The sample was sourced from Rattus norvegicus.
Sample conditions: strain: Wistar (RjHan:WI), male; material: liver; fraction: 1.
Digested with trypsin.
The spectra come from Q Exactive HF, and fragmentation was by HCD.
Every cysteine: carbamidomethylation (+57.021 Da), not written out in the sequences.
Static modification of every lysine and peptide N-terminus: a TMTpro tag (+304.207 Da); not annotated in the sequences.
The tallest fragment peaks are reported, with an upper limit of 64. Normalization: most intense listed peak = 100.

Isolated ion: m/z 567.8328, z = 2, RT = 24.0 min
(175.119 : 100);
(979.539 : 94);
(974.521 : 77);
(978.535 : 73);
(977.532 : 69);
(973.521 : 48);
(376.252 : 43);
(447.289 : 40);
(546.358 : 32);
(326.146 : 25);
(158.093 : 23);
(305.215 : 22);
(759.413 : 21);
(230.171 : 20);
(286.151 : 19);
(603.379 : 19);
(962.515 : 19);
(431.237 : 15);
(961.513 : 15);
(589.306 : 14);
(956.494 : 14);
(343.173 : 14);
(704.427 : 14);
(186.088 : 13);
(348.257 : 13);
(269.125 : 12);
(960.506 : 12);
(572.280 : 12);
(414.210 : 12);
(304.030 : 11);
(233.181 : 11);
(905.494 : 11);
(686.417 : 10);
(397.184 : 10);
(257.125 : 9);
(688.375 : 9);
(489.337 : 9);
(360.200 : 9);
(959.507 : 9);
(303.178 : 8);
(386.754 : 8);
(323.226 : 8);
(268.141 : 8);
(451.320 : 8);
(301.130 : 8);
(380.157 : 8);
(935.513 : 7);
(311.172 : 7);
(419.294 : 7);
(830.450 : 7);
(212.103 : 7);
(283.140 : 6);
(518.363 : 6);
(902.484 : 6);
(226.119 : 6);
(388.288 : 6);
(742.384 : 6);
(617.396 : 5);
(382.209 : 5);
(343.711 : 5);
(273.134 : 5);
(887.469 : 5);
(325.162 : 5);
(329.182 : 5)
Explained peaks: y1 (175.119), y2 (303.178), y3 (360.200), y4 (431.237), y6 (589.306), y7 (688.375), y8 (759.413), b1 (376.252), b2 (447.289), b3 (546.358), b4 (603.379), b5 (704.427), y1-NH3 (158.093), y2-NH3 (286.151), y3-NH3 (343.173), y4-NH3 (414.210), y6-NH3 (572.280), y8-NH3 (742.384), b5-H2O (686.417), a1 (348.257), a2 (419.294), a3 (518.363), int. AGQ (257.125), int. AVGT (329.182), cleaved tag (305.215)
Top candidate: AAVGTAGQR
Match confidence: 99%
Also possible: none close
Modifications: only the fixed ones
Calculated mass: 1133.6478 Da
Precursor mass error: +2.9 ppm
Source protein: Alpha-aminoadipic semialdehyde dehydrogenase (Aldh7a1, Q64057)
Location: 321-329
Peptide ends: one end was not made by the enzyme
Order not shown by the fragments: none